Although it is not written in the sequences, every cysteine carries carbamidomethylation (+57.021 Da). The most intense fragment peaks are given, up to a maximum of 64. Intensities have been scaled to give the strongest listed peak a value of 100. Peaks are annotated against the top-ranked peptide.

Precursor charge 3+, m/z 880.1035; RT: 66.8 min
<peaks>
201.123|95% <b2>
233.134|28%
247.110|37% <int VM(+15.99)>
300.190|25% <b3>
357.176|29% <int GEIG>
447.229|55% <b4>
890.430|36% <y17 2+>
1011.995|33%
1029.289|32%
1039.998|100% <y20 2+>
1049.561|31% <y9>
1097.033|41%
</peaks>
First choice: SIVM(+15.99)IGEIGGSAEEEAAQFLKDEAK
Confidence in the match: 90%
Chemical formula: C113H184N28O42S
Calculated mass: 2637.2844 Da
Intensity explained: 75%
From protein: Succinate--CoA ligase [ADP-forming] subunit alpha (sucD, A0A0H3C3C4)
Location: 203-227

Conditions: Sample: Caulobacter vibrioides. The sample: strain: NA1000 derivative; material: cells; extract: anti-FLAG co-immunoprecipitation after formaldehyde crosslinking. Peptides were produced with trypsin as the protease. These are HCD spectra acquired on Q Exactive Plus.